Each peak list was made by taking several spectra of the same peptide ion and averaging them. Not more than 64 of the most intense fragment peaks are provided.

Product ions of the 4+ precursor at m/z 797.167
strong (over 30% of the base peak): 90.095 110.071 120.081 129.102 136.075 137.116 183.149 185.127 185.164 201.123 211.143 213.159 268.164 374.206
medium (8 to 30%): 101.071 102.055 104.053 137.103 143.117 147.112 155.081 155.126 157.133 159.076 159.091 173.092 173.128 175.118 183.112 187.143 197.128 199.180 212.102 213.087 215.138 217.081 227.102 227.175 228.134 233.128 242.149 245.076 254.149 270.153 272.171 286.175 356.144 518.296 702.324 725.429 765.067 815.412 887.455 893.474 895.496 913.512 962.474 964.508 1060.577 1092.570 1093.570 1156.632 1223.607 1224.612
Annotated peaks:
101.071	imm. Q
102.055	imm. E
110.071	imm. H
120.081	imm. F
137.116	y(1)-H2O
155.126	y(1)
185.164	a(2)
213.159	b(2)
270.153	y(2)
356.144	PEE internal
887.455	y(7)
1156.632	y(10)
Leading candidate: LVNPEELKQDAIDAVEQHGIVFIDEIDK(+8)
Confidence: possible, 60%
Could also be: none found

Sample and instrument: Origin (species): Escherichia coli. Fragmentation | HCD.